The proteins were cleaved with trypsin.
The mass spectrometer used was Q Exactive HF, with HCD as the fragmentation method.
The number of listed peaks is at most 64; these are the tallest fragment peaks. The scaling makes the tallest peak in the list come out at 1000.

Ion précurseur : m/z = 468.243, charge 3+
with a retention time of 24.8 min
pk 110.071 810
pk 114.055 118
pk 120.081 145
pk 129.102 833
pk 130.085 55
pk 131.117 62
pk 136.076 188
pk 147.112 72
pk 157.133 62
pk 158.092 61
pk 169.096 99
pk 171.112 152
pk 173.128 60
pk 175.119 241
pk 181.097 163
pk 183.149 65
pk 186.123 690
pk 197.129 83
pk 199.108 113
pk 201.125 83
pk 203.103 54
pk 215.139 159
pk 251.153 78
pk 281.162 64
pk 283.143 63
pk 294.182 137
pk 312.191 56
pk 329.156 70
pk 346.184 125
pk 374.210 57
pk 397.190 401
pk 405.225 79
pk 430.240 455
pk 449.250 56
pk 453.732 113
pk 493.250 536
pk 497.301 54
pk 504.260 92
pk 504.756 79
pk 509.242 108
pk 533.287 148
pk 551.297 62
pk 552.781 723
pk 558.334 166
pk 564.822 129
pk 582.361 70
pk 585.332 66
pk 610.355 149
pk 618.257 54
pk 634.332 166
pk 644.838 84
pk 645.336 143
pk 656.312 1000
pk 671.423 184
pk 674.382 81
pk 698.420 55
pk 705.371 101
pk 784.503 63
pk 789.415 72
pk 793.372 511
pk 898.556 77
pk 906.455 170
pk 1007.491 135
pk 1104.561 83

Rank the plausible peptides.
1. (+42.01)-AGKPTLHYFNGR - 99%

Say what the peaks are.
656.312 [y5], 110.071 [imm H], 552.781 [y9++], 186.123 [internal GK], 493.250 [y4], 793.372 [y6], 397.190 [y6++], 175.119 [y1], 136.076 [imm Y], 906.455 [y7], 181.097 [internal PT-H2O], 215.139 [internal TL], 171.112 [internal PT-CO], 610.355 [b6], 120.081 [imm F], 645.336 [y11++], 294.182 [internal PTL-H2O], 346.184 [y3], 114.055 [b1], 453.732 [y7++], 199.108 [internal PT], 504.260 [y8++], 197.129 [internal TL-H2O], 1104.561 [y9], 582.361 [a6], 329.156 [y3-NH3], 281.162 [b3-H2O], 158.092 [y1-NH3], 374.210 [b7++], 312.191 [internal PTL], 449.250 [internal PTLH]

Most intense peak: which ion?
The ion y5 gives the peak at m/z 656.312; it corresponds to the last 5 residues (YFNGR), charge 1+.

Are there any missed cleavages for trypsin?
Count: 0.